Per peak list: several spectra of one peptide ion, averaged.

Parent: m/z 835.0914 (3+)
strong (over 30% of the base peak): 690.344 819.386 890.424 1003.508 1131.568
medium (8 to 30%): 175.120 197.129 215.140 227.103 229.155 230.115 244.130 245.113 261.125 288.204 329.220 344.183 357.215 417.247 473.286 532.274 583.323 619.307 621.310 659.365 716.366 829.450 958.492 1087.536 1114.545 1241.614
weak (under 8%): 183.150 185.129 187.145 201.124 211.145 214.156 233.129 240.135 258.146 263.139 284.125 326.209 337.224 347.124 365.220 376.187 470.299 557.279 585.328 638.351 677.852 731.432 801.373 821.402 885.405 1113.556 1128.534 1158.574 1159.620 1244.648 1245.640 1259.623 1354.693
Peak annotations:
175.120: y_1 +R
288.204: y_2 +L
417.247: y_3 +E
532.274: y_4 +D
619.307: y_5 +S
690.344: y_6 +A
819.386: y_7 +E
890.424: y_8 +A
1003.508: y_9 +I
1131.568: y_10 +Q
1244.648: y_11 +I
201.124: b_2 +LS
258.146: b_3 +G
357.215: b_4 +V
470.299: b_5 +L
585.328: b_6 +D
716.366: b_7 +M
829.450: b_8 +L
958.492: b_9 +E
1087.536: b_10 +E
1158.574: b_11 +A
1259.623: b_12 +T
801.373: y_7-H2O
1113.556: y_10-H2O
1114.545: y_10-NH3
557.279: y_10-H2O^2
240.135: b_3-H2O
1241.614: b_12-H2O
1354.693: b_13-H2O
329.220: a_4
185.129: internal IA
187.145: internal TI-CO
197.129: internal TI-H2O
215.140: internal TI
244.130: internal SGV
1245.640: y_11 M+1
Peptide call: LSGVLDMLEEATIQIAEASDELR
Posterior probability: 0.99
Calculated monoisotopic mass: 2502.2523 Da
Intensity explained: 73%
From protein: DNA repair protein RecN (recN, P05824)
Location: 263-285
Protein's organism: Escherichia coli

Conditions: Sample organism: Escherichia coli. Dissociation method: HCD.